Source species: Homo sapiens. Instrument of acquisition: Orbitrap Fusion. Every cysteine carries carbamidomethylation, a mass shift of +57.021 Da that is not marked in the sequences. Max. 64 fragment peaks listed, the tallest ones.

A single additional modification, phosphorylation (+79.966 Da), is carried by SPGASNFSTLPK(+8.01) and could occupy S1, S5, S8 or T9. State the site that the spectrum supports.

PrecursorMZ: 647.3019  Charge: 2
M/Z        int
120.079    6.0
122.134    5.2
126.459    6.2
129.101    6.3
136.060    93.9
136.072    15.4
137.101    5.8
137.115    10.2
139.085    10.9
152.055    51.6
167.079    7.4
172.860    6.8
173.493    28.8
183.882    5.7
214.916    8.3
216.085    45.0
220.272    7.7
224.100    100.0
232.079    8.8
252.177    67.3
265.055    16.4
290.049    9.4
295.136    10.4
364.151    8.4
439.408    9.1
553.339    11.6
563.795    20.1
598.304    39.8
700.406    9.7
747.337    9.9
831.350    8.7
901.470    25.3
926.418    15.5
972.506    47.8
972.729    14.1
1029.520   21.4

Checked against y8 at 901.470, y9 at 972.506 and y10 at 1029.520: S1 fits, no fit for S5. The ion evidence from y8 at 901.470, y9 at 972.506 and y10 at 1029.520 matches a modified S1 and not a modification on S8. S1 accounts for y8 at 901.470, y9 at 972.506 and y10 at 1029.520, which T9 cannot do. The peptide is S(+79.97)PGASNFSTLPK(+8.01), with the modification on S1.

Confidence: 99%
Ions assigned: 224.100 is b3-H3PO4, 252.177 is y2, 972.506 is y9, 598.304 is precursor-H3PO4 2+, 901.470 is y8, 1029.520 is y10, 563.795 is y11 2+, 265.055 is b2, 553.339 is y5, 295.136 is b4-H3PO4, 137.115 is y1-H2O, 700.406 is y6, 831.350 is b9-H3PO4, 167.079 is b2-H3PO4, 120.079 is imm(F)